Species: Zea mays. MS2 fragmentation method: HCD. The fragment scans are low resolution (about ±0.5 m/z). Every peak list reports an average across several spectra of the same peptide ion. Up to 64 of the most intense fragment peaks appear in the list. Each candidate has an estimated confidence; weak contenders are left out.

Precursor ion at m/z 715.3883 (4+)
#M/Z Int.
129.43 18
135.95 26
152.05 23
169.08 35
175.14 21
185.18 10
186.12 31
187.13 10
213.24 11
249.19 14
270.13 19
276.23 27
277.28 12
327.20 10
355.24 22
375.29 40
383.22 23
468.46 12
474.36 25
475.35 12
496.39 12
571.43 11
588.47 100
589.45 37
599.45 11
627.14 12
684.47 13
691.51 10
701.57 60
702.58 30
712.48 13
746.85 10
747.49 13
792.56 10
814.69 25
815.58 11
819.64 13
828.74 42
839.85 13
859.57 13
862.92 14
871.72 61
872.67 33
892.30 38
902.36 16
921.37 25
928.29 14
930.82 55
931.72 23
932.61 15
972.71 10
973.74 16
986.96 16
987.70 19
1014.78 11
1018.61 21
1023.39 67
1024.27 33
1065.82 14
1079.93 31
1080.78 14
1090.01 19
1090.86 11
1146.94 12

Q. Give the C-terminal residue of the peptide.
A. Arginine (R).

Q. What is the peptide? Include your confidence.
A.
* GQPDGLIVSHLPHGPTAYFGLLNVVTR (99%)

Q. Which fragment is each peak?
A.
b2-NH3 169.08
y1 175.14
b2 186.12
y2 276.23
y3 375.29
y4 474.36
y5 588.47
y5 iso1 589.45
y11++ 627.14
y6-NH3 684.47
y6 701.57
y6 iso1 702.58
y7 or y15-NH3++ 814.69
y16++ or y8 871.72
y25+++ 892.30
b18++ 921.37
y17++ 928.29
y9 1018.61
b20++ 1023.39
b21++ 1079.93

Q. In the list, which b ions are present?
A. b2, b18, b20 and b21.

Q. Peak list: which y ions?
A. y1, y2, y3, y4, y5, y6, y9, y11, y17 and y25.

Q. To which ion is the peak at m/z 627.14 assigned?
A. mz=627.14; ion=y11++; description=the last 11 residues (AYFGLLNVVTR), charge 2+